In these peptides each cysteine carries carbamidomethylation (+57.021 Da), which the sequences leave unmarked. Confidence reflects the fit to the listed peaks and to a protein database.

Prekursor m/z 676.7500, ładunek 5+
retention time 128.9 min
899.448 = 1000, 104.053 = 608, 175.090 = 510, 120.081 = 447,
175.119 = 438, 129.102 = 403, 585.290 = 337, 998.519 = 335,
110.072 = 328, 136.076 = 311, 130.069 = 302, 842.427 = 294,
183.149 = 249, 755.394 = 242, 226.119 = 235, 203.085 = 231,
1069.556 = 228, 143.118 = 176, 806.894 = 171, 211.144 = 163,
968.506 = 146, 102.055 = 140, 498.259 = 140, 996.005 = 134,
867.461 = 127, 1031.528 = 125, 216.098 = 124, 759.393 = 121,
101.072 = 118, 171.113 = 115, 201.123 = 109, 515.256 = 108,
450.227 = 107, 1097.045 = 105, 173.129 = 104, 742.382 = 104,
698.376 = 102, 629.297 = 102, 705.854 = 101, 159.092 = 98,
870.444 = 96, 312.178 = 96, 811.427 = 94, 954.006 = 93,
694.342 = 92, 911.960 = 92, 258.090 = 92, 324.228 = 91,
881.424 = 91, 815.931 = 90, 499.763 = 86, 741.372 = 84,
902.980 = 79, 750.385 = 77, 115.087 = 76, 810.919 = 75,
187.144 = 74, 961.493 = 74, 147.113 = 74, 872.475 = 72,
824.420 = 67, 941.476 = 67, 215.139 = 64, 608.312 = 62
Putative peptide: MASQFQIHHLGHPQPILMGSVAVGSGLSWHR at M+1
Chance of being right: 90%
Modifications: none
Formula: C151H232N46O39S2
Calculated mass: 3377.7026 Da
Protein: Nucleoporin Nup37 (NUP37, Q8NFH4)
Taxon: Homo sapiens
Neutral mass: 3378.714 Da (M+1 peak)
Peaks accounted for: 175.119 [y1], 312.178 [y2], 498.259 [y3], 585.290 [y4], 698.376 [y5], 755.394 [y6], 842.427 [y7], 899.448 [y8], 450.227 [y8^2], 998.519 [y9], 499.763 [y9^2], 1069.556 [y10], 203.085 [b2], 694.342 [b12^2], 806.894 [b14^2], 911.960 [b16^2], 608.312 [b16^3], 968.506 [b17^2], 824.420 [y7-18], 1097.045 [b20-18^2], 175.090 [a2], 143.118 [int. LG-28], 171.113 [int. LG], 173.129 [int. LS-28], 183.149 [int. PI-28], 201.123 [int. LS], 211.144 [int. PI], 216.098 [int. SQ], 226.119 [int. PQ], 324.228 [int. PIL], 101.072 [imm(Q)], 104.053 [imm(M)], 110.072 [imm(H)], 120.081 [imm(F)], 159.092 [imm(W)]

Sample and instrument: The sample was obtained from Homo sapiens. Experimental condition: material: peripheral blood mononuclear cells; treatment: inflammatory stimulation; extract: nuclear proteins; method: Q Exactive LC-MS/MS. Proteins were cut into peptides with trypsin. Fragmentation was done with HCD.